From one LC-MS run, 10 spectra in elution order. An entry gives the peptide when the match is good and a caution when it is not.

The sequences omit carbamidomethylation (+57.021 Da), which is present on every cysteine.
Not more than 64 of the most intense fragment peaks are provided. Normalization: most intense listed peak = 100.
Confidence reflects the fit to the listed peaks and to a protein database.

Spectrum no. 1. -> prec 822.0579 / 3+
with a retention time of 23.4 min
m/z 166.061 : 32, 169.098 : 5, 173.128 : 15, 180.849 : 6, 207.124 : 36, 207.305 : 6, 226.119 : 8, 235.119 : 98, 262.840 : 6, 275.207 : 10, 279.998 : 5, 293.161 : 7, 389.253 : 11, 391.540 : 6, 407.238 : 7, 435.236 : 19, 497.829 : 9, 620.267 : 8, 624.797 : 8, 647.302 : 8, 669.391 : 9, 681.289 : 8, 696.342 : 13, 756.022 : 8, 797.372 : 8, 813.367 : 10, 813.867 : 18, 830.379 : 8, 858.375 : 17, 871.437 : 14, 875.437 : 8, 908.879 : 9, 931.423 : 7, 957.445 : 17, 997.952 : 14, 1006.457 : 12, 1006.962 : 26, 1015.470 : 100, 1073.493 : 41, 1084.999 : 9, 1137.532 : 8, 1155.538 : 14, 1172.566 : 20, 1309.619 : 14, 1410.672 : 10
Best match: SLPHPAYSSNTHVSDMSTYNKK
Reliability: probable
Other contenders: none
Labelled peaks: 169.098 -> int PA | 173.128 -> a2 | 207.124 -> int PH-CO | 235.119 -> int PH | 275.207 -> y2 | 293.161 -> b6-H2O 2+ | 389.253 -> y3 | 407.238 -> a4 | 435.236 -> b4 | 620.267 -> int PAYSSN | 696.342 -> b13 2+ | 797.372 -> b15 2+ | 871.437 -> y7 | 931.423 -> y16 2+ | 1006.457 -> y18-H2O 2+ | 1006.962 -> y18-NH3 2+ | 1015.470 -> y18 2+ | 1073.493 -> y9 | 1137.532 -> b11-H2O | 1155.538 -> b11 | 1172.566 -> y10 | 1309.619 -> y11 | 1410.672 -> y12

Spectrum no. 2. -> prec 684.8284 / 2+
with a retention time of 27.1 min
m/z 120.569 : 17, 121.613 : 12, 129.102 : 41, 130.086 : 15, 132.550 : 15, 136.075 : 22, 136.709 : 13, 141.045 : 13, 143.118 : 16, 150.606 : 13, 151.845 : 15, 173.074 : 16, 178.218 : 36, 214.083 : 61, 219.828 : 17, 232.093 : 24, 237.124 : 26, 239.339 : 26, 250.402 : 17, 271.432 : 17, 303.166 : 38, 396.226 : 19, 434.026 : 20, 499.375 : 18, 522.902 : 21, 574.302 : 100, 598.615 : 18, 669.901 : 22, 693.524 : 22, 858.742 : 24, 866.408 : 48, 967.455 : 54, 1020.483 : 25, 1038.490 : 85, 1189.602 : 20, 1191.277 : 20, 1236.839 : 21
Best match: SSGVATYEPLGCK
Reliability: probable
Other contenders: none
Labelled peaks: 129.102 -> y1-H2O | 130.086 -> y1-NH3 | 136.075 -> Y immonium | 214.083 -> b3-H2O | 232.093 -> b3 | 574.302 -> y5 | 866.408 -> y7 | 967.455 -> y8 | 1020.483 -> y9-H2O | 1038.490 -> y9

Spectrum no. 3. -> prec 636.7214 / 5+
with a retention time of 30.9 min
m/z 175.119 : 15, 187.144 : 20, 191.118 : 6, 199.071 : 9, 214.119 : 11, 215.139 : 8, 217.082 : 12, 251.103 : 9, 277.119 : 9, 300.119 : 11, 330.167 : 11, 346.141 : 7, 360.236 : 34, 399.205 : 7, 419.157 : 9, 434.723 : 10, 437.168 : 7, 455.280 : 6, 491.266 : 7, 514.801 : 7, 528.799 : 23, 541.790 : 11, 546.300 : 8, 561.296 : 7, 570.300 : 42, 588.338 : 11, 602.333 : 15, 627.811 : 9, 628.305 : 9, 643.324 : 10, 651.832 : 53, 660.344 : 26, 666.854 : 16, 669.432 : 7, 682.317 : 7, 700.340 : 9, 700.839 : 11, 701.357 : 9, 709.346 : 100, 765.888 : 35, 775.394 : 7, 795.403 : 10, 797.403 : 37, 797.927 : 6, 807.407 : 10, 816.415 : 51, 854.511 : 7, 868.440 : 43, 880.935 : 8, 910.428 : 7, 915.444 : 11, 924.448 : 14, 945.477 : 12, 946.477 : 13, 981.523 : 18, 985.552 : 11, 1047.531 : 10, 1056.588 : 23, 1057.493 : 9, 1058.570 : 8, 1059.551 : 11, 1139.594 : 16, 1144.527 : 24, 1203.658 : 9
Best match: unassigned

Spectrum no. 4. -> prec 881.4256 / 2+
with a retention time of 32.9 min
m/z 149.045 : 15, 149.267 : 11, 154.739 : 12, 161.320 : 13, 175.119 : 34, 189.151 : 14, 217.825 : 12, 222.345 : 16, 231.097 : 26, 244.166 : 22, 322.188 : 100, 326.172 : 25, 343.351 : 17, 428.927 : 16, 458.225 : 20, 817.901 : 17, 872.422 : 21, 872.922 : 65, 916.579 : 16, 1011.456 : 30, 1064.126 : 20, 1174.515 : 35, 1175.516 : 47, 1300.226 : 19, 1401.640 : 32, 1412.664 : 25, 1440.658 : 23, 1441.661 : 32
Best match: ETINIYEERYEFR
Reliability: probable
Other contenders: none
Labelled peaks: 175.119 -> y1 | 231.097 -> b2 | 322.188 -> y2 | 326.172 -> b3-H2O | 458.225 -> b4 | 872.422 -> p-H2O 2+ | 872.922 -> p-NH3 2+ | 1011.456 -> y7-NH3 | 1174.515 -> y8-NH3 | 1175.516 -> y8-NH3 M+1 | 1401.640 -> y10-NH3 | 1412.664 -> a11 | 1440.658 -> b11 | 1441.661 -> b11 M+1

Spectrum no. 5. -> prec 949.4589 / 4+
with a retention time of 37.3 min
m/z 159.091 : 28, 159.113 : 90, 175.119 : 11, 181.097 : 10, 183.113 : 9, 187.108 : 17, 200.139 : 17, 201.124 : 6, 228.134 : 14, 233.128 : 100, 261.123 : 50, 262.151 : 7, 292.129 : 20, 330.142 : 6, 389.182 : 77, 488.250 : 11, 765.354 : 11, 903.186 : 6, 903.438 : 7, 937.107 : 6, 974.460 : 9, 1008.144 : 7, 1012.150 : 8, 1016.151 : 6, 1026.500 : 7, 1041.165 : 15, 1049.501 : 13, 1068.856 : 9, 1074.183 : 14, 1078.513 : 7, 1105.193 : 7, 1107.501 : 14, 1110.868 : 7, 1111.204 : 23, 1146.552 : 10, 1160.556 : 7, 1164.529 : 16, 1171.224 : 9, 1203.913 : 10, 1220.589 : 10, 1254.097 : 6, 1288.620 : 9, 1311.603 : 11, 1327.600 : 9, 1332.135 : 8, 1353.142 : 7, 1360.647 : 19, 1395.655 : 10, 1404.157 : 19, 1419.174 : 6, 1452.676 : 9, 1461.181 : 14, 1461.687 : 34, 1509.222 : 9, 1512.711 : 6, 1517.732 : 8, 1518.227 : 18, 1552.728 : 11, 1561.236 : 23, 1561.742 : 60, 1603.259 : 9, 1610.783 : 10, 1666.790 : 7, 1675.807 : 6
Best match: none found

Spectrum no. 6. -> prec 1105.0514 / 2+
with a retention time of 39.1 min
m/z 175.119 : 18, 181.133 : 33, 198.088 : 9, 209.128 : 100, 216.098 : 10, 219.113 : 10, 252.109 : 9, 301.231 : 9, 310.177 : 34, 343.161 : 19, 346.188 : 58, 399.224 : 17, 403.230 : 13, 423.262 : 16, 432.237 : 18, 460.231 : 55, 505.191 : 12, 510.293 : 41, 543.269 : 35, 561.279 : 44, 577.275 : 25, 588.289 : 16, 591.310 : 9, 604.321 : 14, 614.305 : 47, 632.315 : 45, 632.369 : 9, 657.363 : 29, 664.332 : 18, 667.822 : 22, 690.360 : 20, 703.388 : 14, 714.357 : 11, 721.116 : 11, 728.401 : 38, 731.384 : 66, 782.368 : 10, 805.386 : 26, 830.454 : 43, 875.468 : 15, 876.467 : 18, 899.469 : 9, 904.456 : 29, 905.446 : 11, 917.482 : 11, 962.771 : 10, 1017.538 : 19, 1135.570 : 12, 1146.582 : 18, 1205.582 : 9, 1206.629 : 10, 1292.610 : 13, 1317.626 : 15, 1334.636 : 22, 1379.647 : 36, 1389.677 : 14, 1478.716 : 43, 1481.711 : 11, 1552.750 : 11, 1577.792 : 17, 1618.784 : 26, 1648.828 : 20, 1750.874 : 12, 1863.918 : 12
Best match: not identified

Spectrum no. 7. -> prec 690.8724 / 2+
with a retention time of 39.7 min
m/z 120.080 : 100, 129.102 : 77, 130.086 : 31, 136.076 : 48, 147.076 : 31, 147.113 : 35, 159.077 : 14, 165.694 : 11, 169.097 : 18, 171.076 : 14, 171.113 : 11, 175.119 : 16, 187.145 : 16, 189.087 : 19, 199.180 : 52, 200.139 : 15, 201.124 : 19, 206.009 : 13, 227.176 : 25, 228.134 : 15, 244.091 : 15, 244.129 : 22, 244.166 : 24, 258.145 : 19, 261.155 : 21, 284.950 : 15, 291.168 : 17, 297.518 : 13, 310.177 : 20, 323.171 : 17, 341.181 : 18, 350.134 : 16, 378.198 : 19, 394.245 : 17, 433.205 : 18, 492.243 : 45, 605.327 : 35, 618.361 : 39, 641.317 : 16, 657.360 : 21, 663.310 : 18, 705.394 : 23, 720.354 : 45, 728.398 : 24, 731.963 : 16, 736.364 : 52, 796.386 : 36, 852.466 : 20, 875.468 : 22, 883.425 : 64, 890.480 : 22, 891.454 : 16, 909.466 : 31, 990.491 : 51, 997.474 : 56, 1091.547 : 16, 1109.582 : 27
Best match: TGLSIISLYGDNK
Reliability: probable
Other contenders: none
Labelled peaks: 129.102 -> y1-H2O | 130.086 -> y1-NH3 | 136.076 -> Y immonium | 147.113 -> y1 | 159.077 -> b2 | 244.129 -> y2-NH3 | 244.166 -> a3 | 258.145 -> int GLS | 261.155 -> y2 | 341.181 -> b4-H2O | 433.205 -> y4 | 796.386 -> y7 | 891.454 -> y8-H2O | 909.466 -> y8 | 1109.582 -> y10

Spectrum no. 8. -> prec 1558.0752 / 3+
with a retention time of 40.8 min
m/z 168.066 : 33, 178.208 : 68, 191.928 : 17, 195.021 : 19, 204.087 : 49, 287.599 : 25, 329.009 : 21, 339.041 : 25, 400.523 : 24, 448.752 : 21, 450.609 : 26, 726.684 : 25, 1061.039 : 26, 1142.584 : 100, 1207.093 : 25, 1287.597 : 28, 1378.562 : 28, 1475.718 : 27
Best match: unidentified

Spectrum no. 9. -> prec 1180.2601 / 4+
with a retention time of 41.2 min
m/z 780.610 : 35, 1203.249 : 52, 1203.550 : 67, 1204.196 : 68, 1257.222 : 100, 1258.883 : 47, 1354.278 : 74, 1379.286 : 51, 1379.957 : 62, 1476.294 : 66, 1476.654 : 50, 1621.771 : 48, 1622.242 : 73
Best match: no reliable match

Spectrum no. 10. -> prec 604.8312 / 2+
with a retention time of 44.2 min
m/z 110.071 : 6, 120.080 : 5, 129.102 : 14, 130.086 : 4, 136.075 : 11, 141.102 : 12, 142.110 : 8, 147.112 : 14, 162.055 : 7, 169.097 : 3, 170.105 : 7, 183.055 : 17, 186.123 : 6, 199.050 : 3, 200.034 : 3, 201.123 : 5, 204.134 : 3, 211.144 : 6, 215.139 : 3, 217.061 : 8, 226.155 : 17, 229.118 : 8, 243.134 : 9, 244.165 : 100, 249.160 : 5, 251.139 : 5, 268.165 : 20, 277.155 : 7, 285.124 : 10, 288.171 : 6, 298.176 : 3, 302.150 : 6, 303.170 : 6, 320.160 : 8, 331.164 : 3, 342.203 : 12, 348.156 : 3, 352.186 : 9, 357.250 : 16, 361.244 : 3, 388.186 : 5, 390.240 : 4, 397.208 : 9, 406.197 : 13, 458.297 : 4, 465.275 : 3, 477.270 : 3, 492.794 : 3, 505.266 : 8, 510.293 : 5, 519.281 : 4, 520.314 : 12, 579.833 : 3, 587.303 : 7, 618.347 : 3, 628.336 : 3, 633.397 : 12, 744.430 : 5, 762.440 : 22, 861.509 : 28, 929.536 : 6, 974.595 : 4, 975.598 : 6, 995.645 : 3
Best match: unknown

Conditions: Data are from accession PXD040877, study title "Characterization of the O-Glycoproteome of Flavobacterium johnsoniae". The biological source of the sample is Flavobacterium johnsoniae UW101. The sample: strain: UW101; extract: SDS-PAGE gel bands, trypsin digest. Enzyme: trypsin. Instrument | Orbitrap Fusion Lumos.